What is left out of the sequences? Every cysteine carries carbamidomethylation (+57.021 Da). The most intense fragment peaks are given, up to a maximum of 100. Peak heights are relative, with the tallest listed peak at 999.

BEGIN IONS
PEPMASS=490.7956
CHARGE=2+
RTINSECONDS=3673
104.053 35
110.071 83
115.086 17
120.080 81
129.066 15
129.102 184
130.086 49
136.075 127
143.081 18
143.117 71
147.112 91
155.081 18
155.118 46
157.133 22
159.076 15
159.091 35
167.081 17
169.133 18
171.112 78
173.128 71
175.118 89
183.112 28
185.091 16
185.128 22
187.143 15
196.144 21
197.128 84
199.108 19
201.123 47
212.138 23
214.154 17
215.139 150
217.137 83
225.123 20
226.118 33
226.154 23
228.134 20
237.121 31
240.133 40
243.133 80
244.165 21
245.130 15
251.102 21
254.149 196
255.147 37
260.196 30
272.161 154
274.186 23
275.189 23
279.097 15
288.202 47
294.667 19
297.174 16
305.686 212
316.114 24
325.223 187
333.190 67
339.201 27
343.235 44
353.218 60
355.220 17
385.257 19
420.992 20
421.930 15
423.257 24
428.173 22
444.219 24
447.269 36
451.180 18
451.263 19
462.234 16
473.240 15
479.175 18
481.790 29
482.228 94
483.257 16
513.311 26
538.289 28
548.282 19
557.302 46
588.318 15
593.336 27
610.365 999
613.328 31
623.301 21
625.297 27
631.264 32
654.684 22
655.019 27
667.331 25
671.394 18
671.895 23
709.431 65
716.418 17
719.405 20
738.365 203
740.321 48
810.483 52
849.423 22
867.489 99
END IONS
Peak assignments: 143.117 is a2+, 159.076 is internal GT, 169.133 is internal VP-CO, 171.112 is b2+, 173.128 is internal TV-CO, 175.118 is y1+, 183.112 is internal TV-H2O, 197.128 is internal VP, 201.123 is internal TV, 226.118 is internal PQ, 244.165 is a3+, 254.149 is b3-H2O+, 255.147 is y2-NH3+, 272.161 is b3+, 297.174 is y5-NH3++, 305.686 is y5++, 339.201 is internal PQI, 353.218 is b4-H2O+, 355.220 is y6++, 385.257 is y3+, 481.790 is precursor-H2O++, 513.311 is y4+, 593.336 is y5-NH3+, 610.365 is y5+, 709.431 is b7+, 810.483 is y7+, 867.489 is y8+
Proposed sequence: LGTVPQIPR - 99%
Mods: none | Chemical formula: C44H77N13O12 | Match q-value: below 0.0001 | Source protein: Basement membrane-specific heparan sulfate proteoglycan core protein (Hspg2, A0A8C2N3A8) | Protein positions: 189-197 | Observed mass: 979.577 Da

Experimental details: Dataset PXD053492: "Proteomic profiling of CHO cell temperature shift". The sample comes from Cricetulus griseus. Cells were lysed in RIPA buffer with sonication, then digested with trypsin by semi-automated SP3. Peptides were separated by nano C18 reversed-phase LC with a 150 min gradient and analysed by Orbitrap DDA (top 20 HCD) in positive mode. Sample conditions: strain: CHO-K1 (monoclonal antibody producing); material: cells; medium: SFM-II; treatment: temperature shift to 31 °C. For digestion, trypsin was used. The fragmentation method was HCD, and the measurements were made on Orbitrap Eclipse.